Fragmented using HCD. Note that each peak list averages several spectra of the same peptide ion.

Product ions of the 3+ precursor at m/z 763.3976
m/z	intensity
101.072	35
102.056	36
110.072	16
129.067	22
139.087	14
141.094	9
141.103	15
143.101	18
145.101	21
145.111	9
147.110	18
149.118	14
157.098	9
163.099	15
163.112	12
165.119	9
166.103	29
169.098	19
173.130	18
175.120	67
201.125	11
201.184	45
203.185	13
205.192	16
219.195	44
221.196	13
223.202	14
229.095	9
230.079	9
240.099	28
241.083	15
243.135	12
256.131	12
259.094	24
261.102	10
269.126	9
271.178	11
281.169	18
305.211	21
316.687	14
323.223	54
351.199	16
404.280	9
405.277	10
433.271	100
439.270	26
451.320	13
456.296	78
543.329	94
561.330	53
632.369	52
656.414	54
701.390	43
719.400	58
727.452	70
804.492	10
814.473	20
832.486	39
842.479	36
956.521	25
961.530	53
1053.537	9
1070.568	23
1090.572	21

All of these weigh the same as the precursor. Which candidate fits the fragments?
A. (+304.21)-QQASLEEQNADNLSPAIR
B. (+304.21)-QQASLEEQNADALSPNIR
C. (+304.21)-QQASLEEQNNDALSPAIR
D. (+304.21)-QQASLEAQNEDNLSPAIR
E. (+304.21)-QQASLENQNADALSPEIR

C; (+304.21)-QQASLEEQNNDALSPAIR.

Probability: 99%
Ion assignments:
  175.12 y1+
  456.30 y4+
  543.33 y5+
  656.41 y6+
  727.45 y7+
  842.48 y8+
  956.52 y9+
  1070.57 y10+
  433.27 b1+
  561.33 b2+
  632.37 b3+
  719.40 b4+
  832.49 b5+
  961.53 b6+
  1090.57 b7+
  271.18 y2-NH3+
  439.27 y4-NH3+
  1053.54 y10-NH3+
  701.39 b4-H2O+
  814.47 b5-H2O+
  405.28 a1+
  804.49 a5+
  141.10 int(PA-CO)
  169.10 int(PA)
  173.13 int(SL-CO)
  201.13 int(SL)
  229.10 int(NN)
  230.08 int(ND)
  241.08 int(EE-H2O)
  243.14 int(LE)
  256.13 int(SPA)
  259.09 int(EE)
  101.07 imm(Q)
  102.06 imm(E)
  305.21 tag ion